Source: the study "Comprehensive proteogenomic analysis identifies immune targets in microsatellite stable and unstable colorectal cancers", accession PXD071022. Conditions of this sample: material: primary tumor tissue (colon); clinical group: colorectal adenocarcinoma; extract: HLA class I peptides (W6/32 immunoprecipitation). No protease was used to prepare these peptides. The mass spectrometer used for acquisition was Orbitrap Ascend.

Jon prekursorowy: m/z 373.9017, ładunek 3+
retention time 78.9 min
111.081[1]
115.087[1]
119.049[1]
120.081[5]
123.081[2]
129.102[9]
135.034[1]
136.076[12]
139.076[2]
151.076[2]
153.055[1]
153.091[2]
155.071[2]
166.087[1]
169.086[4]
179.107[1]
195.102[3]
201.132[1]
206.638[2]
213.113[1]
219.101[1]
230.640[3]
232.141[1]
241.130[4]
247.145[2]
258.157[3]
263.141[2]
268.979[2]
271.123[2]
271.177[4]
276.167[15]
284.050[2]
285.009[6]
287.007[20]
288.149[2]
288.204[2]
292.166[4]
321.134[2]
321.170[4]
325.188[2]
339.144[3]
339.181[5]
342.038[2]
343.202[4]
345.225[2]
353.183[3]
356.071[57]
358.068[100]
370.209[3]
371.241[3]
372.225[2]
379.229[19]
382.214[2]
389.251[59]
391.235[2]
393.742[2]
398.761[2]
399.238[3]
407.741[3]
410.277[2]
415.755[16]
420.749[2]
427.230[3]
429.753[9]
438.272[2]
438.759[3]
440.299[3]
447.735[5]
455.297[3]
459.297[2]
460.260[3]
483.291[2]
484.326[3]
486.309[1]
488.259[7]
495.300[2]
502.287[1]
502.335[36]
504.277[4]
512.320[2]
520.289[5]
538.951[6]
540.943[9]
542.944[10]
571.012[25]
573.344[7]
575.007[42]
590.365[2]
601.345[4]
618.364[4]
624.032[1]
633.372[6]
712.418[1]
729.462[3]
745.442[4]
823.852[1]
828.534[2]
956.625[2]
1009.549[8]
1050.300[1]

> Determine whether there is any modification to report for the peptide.
None.

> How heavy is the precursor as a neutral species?
1118.683 Da, from (m/z − 1.00728) × 3.

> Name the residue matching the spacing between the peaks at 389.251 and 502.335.
A residue mass of 113.084, that of leucine or isoleucine (L/I), matches the observed gap of 113.084.

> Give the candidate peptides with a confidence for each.
YKVNILTRL [99%]

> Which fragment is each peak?
288.204 y2
389.251 y3
502.335 y4
729.462 y6
828.534 y7
956.625 y8
292.166 b2
391.235 b3
618.364 b5
271.177 y2-NH3
371.241 y3-H2O
372.225 y3-NH3
484.326 y4-H2O
407.741 b7-H2O++
590.365 a5
455.297 int. KVNI
136.076 imm. Y

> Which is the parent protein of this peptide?
Propionyl-CoA carboxylase alpha chain, mitochondrial (PCCA, P05165), residues 634 to 642.

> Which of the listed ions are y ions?
y2, y3, y4, y6, y7 and y8.

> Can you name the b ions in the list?
b2, b3 and b5.

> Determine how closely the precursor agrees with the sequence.
The computed m/z is 373.9010; the error is therefore +1.9 ppm.